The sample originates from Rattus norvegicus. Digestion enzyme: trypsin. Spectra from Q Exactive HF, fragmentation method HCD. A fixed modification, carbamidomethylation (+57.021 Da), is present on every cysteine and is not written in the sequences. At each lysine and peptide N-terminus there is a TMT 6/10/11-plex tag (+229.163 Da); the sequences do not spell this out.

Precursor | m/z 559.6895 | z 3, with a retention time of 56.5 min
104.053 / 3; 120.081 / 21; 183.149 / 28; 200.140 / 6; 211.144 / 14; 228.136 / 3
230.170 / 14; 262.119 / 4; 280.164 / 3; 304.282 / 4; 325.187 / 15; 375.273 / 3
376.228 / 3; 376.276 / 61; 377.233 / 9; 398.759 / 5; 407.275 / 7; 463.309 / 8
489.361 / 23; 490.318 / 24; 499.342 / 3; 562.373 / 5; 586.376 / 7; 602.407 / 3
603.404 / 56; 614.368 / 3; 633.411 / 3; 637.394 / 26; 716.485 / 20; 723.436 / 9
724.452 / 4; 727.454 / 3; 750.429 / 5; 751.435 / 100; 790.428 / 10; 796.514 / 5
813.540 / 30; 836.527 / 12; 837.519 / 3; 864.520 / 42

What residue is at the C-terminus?
Lysine [K].

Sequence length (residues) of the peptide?
Number of residues: 10.

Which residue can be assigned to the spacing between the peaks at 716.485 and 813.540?
Difference 97.055, in line with proline (P) (residue mass 97.053).

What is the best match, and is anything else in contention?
{"FLFNLPLNIK": 0.99}

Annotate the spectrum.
{"376.276": "y1 +K", "489.361": "y2 +I", "603.404": "y3 +N", "716.485": "y4 +L", "813.540": "y5 +P", "407.275": "y5++", "637.394": "b3 +FLF", "751.435": "b4 +N", "864.520": "b5 +L", "586.376": "y3-NH3", "796.514": "y5-NH3", "398.759": "y5-NH3++", "723.436": "a4", "836.527": "a5", "183.149": "LP-CO internal", "200.140": "NL-CO internal", "211.144": "LP internal", "228.136": "NL internal", "262.119": "FN internal", "325.187": "NLP internal", "120.081": "imm F", "230.170": "whole tag"}

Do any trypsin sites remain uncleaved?
No site was missed.